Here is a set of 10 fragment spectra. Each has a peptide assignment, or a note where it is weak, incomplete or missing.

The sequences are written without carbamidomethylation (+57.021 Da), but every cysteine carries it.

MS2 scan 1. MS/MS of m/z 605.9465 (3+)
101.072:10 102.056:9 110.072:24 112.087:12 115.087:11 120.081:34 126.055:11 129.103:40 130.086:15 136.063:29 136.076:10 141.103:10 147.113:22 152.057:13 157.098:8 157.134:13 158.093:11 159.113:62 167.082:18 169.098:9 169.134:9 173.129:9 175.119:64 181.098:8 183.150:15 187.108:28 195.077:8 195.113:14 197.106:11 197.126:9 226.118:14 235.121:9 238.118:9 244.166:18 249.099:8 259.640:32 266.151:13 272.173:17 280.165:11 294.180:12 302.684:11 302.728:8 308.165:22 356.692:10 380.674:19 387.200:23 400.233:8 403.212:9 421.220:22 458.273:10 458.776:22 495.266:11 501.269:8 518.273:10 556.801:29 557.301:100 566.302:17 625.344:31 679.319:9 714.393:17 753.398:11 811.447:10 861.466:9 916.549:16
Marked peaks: 101.072 Imm-Q, 112.087 Imm-R-NH3, 120.081 Imm-F, 158.093 y1-NH3+, 159.113 a2+, 169.098 b2-H2O+, 175.119 y1+, 187.108 b2+, 387.200 y3+, 495.266 y9++, 714.393 y7+, 861.466 y8+
Possible peptides:
1. SVLADSS[Phospho]SQFGAAKPDR: very low, 30%
2. SVLADS[Phospho]SSQFGAAKPDR: very low, 25%
3. SVLADSSS[Phospho]QFGAAKPDR: very low, 25%
4. S[Phospho]VLADSSSQFGAAKPDR: very low, 5%
The doubt is over which residue is modified.
From protein: Uncharacterized protein (NCU00541, V5IQL3); Location: 169-185

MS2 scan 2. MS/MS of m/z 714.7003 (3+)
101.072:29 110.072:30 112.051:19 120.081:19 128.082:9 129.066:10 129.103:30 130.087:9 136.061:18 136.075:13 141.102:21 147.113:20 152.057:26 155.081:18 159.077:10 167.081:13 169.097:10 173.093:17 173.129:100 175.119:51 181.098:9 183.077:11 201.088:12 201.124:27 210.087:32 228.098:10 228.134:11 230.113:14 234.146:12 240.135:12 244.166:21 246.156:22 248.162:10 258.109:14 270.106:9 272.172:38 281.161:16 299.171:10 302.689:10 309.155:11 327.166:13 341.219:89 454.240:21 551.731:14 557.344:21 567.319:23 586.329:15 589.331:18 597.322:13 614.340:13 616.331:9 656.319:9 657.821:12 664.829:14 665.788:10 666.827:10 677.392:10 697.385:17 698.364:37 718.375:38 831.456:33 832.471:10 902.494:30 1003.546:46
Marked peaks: 101.072 Imm-Q, 129.103 y1-H2O+, 130.087 y1-NH3+, 147.113 y1+, 173.129 a2+, 201.124 b2+, 244.166 y2+, 341.219 y3+, 567.319 y5+, 656.319 y12-H2O++
Possible peptides:
1. TVQEVQKGT[Phospho]PTINVPEPPK: moderate, 75%
2. TVQEVQKGTPT[Phospho]INVPEPPK: very low, 15%
The doubt is over which residue is modified.
From protein: Rho GTPase activator (NCU00196, U9W393); Location: 358-376

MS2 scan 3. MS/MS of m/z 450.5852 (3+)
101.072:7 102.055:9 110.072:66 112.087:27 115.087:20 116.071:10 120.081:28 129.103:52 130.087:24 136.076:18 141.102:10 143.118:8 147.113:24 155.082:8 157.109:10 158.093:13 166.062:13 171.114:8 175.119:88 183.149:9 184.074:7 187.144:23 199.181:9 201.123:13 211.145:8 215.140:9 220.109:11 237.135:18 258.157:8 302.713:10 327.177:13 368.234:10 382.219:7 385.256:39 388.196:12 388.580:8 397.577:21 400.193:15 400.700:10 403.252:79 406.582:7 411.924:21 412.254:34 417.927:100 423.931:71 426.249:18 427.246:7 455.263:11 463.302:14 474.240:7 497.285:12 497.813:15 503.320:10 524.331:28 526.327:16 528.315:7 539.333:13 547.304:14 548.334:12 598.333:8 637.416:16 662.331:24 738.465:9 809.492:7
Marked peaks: 112.087 Imm-R-NH3, 157.109 y1-H2O+, 158.093 y1-NH3+, 175.119 y1+, 258.157 b2+, 327.177 b3-H3PO4+, 368.234 y3-NH3+, 385.256 y3+, 417.927 parent-H3PO4+++, 426.249 b4-H3PO4+, 463.302 y8++, 474.240 b8-H2O++, 497.285 b5-H3PO4+, 497.813 y9-H3PO4++, 524.331 y4-NH3+, 539.333 b10-H3PO4++, 548.334 y10-H3PO4++, 598.333 b6-H3PO4+, 637.416 y5-NH3+, 738.465 y6-NH3+, 809.492 y7-NH3+
Possible peptides:
1. RTS[Phospho]VATIRPIR: very high, 98%
Modifications: phosphorylation on S3; Calculated monoisotopic mass: 1348.7340 Da; From protein: MFS transporter (NCU09912, Q7S144); Location: 63-73

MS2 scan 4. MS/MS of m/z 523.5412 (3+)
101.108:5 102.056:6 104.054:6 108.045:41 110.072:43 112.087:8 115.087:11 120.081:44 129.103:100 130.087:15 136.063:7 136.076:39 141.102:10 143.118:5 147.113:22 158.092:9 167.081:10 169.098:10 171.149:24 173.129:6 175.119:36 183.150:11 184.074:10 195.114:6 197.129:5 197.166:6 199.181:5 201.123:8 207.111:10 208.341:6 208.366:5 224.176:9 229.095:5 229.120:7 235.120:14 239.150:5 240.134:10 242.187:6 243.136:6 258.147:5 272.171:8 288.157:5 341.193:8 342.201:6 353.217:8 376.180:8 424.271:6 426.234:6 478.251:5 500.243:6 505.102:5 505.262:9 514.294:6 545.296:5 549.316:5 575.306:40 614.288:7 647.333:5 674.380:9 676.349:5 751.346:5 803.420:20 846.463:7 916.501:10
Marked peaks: 104.054 Imm-M, 110.072 Imm-H, 112.087 Imm-R-NH3, 120.081 Imm-F, 136.076 Imm-Y, 141.102 a2+, 158.092 y1-NH3+, 169.098 b2+, 175.119 y1+, 376.180 y6++, 500.243 y4+, 614.288 y5+, 751.346 y6+
Possible peptides:
1. APSGFY[Phospho]DHNGHMR: low, 60%
2. APS[Phospho]GFYDHNGHMR: very low, 30%
The doubt is over which residue is modified.
From protein: pH-response transcription factor pacc-1 (pacc-1, Q7RVQ8); Location: 214-226

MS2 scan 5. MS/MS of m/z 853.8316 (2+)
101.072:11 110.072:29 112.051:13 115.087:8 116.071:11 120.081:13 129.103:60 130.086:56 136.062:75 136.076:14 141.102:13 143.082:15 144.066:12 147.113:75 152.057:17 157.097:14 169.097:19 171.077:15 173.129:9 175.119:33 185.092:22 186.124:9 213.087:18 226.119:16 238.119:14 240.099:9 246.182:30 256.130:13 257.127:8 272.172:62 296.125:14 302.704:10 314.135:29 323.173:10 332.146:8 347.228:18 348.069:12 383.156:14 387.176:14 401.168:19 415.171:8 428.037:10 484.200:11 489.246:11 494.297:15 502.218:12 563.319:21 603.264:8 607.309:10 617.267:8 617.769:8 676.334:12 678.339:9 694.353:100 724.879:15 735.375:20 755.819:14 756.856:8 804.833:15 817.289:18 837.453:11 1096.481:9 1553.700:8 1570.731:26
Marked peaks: 120.081 Imm-F, 129.103 y1-H2O+, 130.086 y1-NH3+, 147.113 y1+, 171.077 b2-H3PO4+, 246.182 y2+, 347.228 y3+, 494.297 y4+, 563.319 y5-H3PO4+, 617.267 y11-NH3++, 617.769 y11-NH3++ 13C, 678.339 y6-H3PO4+, 735.375 y7-H3PO4+, 804.833 parent-H3PO4++
Possible peptides:
1. TS[Phospho]TSTTTNGDS[Phospho]FTVK: very low, 25%
2. TSTST[Phospho]TTNGDS[Phospho]FTVK: very low, 20%
3. T[Phospho]STSTTTNGDS[Phospho]FTVK: very low, 15%
4. TSTS[Phospho]TTTNGDS[Phospho]FTVK: very low, 15%
5. another sequence or form: very low, 25%
The doubt is over which residue is modified.

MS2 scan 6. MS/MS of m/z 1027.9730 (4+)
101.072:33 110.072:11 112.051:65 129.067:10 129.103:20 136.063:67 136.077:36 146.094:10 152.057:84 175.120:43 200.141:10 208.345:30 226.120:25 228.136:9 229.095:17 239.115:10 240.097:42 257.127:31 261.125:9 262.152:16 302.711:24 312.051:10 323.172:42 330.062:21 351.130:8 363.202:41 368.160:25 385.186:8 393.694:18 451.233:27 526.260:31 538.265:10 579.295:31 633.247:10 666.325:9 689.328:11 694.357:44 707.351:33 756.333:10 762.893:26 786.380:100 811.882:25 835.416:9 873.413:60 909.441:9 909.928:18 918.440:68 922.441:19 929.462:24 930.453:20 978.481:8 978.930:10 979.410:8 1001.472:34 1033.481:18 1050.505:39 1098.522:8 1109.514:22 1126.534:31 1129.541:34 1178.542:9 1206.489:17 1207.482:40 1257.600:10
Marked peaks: 101.072 a1+, 136.077 Imm-Y, 175.120 y1+, 226.120 int PQ, 257.127 int QQ, 261.125 int PY, 262.152 y2+, 323.172 int PPQ, 363.202 y3+, 385.186 int QQQ, 393.694 y6++, 451.233 int QQPP, 526.260 y4+, 538.265 int PPQSQ, 579.295 int PPQQQ, 633.247 b5-NH3+, 666.325 int PPQSQQ, 689.328 y5+, 707.351 int PPQQQQ, 786.380 y6+, 873.413 y7+, 909.441 y15-H2O++, 909.928 y15-NH3++, 918.440 y15++, 1001.472 y8+, 1126.534 b10-H3PO4+, 1129.541 y9+, 1206.489 b10-H2O+, 1207.482 b10-NH3+, 1257.600 y10+
Possible peptides:
1. QS[Phospho]PTRPNEYAPPQSQQQQQPPQQQQQQSPYYTSR: moderate, 80%
2. QSPT[Phospho]RPNEYAPPQSQQQQQPPQQQQQQSPYYTSR: very low, 10%
The doubt is over which residue is modified.
From protein: Protein kinase Yak1 (prk-2, Q7SBT7); Location: 156-189

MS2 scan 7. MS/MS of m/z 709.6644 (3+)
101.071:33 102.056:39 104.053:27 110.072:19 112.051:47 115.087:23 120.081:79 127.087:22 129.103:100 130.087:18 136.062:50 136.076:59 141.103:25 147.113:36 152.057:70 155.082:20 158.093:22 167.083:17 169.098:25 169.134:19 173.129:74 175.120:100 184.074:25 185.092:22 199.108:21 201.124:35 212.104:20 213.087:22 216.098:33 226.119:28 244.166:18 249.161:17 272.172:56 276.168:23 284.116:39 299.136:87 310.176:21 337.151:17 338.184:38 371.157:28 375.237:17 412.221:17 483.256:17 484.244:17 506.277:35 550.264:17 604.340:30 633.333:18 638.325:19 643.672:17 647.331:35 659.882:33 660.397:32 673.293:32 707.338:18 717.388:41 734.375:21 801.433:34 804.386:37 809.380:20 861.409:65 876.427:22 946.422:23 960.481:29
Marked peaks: 102.056 Imm-E, 158.093 y1-NH3+, 175.120 y1+, 276.168 y2+, 707.338 y6+, 804.386 y7+, 809.380 b15-H2O++, 861.409 y8+, 960.481 y9+
Possible peptides:
1. ARS[Phospho]WVTETGVVGPNTSETR: moderate, 75%
2. ARSWVT[Phospho]ETGVVGPNTSETR: very low, 10%
3. another sequence or form: very low, 15%
The doubt is over which residue is modified.
From protein: Uncharacterized protein (NCU06116, Q7S5H2); Location: 252-270

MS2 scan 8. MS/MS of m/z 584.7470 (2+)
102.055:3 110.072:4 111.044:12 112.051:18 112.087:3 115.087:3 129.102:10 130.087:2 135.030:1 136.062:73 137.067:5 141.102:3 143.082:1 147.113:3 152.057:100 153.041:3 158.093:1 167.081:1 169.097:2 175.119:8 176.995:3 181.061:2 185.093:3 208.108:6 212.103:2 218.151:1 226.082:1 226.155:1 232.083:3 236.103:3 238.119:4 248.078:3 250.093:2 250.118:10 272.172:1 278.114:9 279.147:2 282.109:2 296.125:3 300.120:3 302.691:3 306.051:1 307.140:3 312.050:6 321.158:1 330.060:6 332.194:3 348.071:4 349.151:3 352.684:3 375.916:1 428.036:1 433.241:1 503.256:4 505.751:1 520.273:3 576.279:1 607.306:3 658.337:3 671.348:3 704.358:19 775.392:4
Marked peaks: 102.055 a1+, 129.102 y1-H2O+, 130.087 y1-NH3+, 147.113 y1+, 218.151 y2+, 296.125 b3-H3PO4+, 332.194 y4+, 352.684 y8++, 433.241 y5+, 520.273 y6+, 607.306 y7+, 704.358 y8+, 775.392 y9+
Possible peptides:
1. [Acetyl]-SS[Phospho]PAPSSTGGAK: moderate, 70%
2. [Acetyl]-S[Phospho]SPAPSSTGGAK: very low, 15%
The doubt is over which residue is modified.
From protein: DNA-directed RNA polymerase subunit (NCU08553, Q7SBJ7); Location: 2-13

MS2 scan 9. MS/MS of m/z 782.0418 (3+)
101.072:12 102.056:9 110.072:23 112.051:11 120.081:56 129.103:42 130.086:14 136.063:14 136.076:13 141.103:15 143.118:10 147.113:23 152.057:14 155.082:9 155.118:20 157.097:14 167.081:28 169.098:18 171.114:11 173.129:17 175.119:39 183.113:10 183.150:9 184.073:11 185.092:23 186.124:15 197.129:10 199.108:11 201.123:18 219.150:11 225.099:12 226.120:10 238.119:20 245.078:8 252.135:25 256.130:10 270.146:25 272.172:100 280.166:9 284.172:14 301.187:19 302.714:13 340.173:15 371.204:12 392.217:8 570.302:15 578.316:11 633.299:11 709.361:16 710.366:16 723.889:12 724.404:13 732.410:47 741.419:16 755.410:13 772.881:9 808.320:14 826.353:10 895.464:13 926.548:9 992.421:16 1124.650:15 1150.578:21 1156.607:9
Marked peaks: 129.103 y1-H2O+, 130.086 y1-NH3+, 147.113 y1+, 392.217 y4+, 570.302 b6-H3PO4+, 578.316 y6+, 709.361 y7+, 826.353 b8+, 895.464 y9+, 992.421 b10-H2O+, 1150.578 y12+
Possible peptides:
1. TGRSS[Phospho]VSAPSIAPSASVMSVASSK: very low, 25%
2. T[Phospho]GRSSVSAPSIAPSASVMSVASSK: very low, 25%
3. TGRS[Phospho]SVSAPSIAPSASVMSVASSK: very low, 20%
4. TGRSSVS[Phospho]APSIAPSASVMSVASSK: very low, 20%
The doubt is over which residue is modified.
From protein: Transport protein USO1 (NCU03578, Q1K4S8); Location: 2457-2480

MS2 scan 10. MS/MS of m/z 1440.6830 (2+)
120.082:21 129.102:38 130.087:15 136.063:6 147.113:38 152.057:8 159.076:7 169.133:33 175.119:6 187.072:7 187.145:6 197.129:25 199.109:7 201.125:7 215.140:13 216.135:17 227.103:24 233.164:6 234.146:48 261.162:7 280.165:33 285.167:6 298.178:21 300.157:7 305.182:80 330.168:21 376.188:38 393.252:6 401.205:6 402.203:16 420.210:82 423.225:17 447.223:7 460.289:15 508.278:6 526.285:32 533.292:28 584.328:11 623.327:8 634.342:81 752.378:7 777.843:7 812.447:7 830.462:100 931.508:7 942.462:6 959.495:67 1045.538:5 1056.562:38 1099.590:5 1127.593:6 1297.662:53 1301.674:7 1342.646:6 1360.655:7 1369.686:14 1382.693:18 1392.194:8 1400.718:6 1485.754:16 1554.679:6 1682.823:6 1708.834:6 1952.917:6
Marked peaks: 120.082 Imm-F, 129.102 y1-H2O+, 130.087 y1-NH3+, 147.113 y1+, 159.076 int GT, 169.133 int PV-CO, 187.072 int AD, 187.145 int TI-CO, 197.129 int PV, 199.109 int PE-CO, 201.125 int VT, 215.140 int TI, 216.135 y2-H2O+, 227.103 int PE, 233.164 a2+, 234.146 y2+, 261.162 b2+, 280.165 int PVT-H2O, 285.167 int QR, 298.178 int PVT, 300.157 int DLA, 305.182 y3+, 330.168 int TID, 376.188 b3+, 401.205 int TIDA, 402.203 y4-H2O+, 420.210 y4+, 423.225 int PEPV, 447.223 int FDLA, 526.285 int PVTID, 533.292 y5+, 634.342 y6+, 812.447 y8-H2O+, 830.462 y8+, 931.508 a8+, 942.462 b8-NH3+, 959.495 b8+, 1056.562 b9+, 1099.590 a10+, 1127.593 b10+, 1297.662 b12-H3PO4+, 1301.674 y13+, 1485.754 y15+, 1952.917 b19-H3PO4+
Possible peptides:
1. IFDLADQRPATS[Phospho]PSGTSPEPVTIDASK: low, 60%
2. IFDLADQRPAT[Phospho]SPSGTSPEPVTIDASK: low, 40%
The doubt is over which residue is modified.
From protein: Serine-threonine kinase receptor-associated protein (NCU00879, V5IQ04); Location: 132-158

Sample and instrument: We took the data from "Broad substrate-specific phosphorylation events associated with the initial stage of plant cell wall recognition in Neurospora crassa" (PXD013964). Sample from Neurospora crassa. Digestion: trypsin. The instrument was Q Exactive.